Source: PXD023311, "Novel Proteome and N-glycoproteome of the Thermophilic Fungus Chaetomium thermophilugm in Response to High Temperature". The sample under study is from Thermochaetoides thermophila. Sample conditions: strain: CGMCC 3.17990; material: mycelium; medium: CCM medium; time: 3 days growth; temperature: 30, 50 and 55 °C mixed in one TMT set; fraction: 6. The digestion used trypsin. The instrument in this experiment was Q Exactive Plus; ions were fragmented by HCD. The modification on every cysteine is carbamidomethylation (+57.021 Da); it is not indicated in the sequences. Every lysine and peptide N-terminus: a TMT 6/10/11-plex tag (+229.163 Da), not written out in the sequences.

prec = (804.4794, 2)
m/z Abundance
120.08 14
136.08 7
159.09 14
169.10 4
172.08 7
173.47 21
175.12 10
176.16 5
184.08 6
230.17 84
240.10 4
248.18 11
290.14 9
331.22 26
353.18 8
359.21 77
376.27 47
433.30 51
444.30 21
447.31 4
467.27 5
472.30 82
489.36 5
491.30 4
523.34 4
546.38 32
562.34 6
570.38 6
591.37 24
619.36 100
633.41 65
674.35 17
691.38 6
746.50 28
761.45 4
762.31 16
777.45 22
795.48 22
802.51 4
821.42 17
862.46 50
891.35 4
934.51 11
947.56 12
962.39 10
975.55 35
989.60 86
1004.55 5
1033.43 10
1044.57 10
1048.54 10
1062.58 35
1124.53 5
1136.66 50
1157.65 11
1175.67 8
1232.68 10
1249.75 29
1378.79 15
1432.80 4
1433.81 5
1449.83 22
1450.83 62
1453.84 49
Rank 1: ELFWGLSLGK
Posterior probability: 99%
Modifications: only the fixed ones | Chemical formula: C72[13C]8H124N14[15N]2O18 | Theoretical neutral mass: 1606.9489 Da | Error: -2.9 ppm | Intensity explained: 71% | Backbone bonds with an ion: 8 of 9 | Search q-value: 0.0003 | Source protein: Thymidylate kinase (CTHT_0050470, G0SD19) | Location: 201-210 | Protein's organism: Chaetomium thermophilum | Stretches of unproven order: W4-G5
Assignments: y1 = 376.27 | y2 = 433.30 | y3 = 546.38 | y4 = 633.41 | y5 = 746.50 | y7 = 989.60 | y8 = 1136.66 | y9 = 1249.75 | b1 = 359.21 | b2 = 472.30 | b3 = 619.36 | b5 = 862.46 | b6 = 975.55 | b7 = 1062.58 | b8 = 1175.67 | b9 = 1232.68 | b7-H2O = 1044.57 | b8-H2O = 1157.65 | a1 = 331.22 | a2 = 444.30 | a3 = 591.37 | a6 = 947.56 | p-H2O²⁺ = 795.48 | Imm-F = 120.08 | Imm-W = 159.09 | tag ion = 230.17